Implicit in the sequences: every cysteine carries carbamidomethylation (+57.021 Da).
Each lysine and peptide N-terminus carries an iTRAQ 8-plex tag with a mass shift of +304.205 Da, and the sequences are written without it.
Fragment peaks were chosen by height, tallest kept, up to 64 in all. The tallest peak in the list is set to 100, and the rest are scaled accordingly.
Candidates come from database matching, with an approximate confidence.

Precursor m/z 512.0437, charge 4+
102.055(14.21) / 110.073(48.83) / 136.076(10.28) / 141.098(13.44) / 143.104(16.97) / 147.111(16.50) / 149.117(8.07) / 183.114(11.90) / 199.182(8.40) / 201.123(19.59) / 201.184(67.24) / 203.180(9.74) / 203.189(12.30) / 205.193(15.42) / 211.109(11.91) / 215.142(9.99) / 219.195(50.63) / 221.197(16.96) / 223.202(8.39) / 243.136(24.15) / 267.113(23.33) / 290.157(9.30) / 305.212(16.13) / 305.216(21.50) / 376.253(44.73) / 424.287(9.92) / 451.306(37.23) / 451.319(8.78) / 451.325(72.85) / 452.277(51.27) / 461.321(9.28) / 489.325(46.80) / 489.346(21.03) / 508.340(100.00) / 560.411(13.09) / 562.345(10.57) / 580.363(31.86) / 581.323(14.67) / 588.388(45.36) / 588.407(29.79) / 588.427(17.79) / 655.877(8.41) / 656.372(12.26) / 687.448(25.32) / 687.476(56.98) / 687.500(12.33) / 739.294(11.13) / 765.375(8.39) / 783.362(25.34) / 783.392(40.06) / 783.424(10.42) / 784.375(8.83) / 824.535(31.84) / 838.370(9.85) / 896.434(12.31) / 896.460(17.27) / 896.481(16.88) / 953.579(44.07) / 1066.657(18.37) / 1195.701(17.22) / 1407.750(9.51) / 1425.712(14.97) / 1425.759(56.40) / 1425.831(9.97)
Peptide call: FESDIIEVDLEK [90%]
Modifications: only the fixed ones
Formula: C78[13C]14H149N19[15N]2O30
Backbone bonds with an ion: 6 of 11
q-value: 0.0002
Measured neutral mass: 2044.146 Da
Order not fixed by the main ion series: S3-D4, I6-L10
Peak labels: 451.319 [y1 +K] | 580.363 [y2 +E] | 452.277 [b1 +F] | 581.323 [b2 +E] | 783.392 [b4 +SD] | 896.460 [b5 +I] | 562.345 [y2-H2O] | 765.375 [b4-H2O] | 424.287 [a1] | 102.055 [imm E] | 305.212 [tag ion]
Probable second peptide in the scan: ALVVHELEDDLGK [z=4] - 508.340 [y2] | 687.476 [b4] | 824.535 [b5] | 953.579 [b6] | 1066.657 [b7] | 1195.701 [b8] | 1425.759 [b10]

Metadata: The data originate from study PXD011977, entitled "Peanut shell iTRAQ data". Sample species: Arachis hypogaea. The sample: run type: fraction series; material: shell; extract: high-pH reversed-phase peptide fraction; itraq channels: mixed treatment conditions. Proteins were cut into peptides with trypsin. MS instrument: TripleTOF 5600.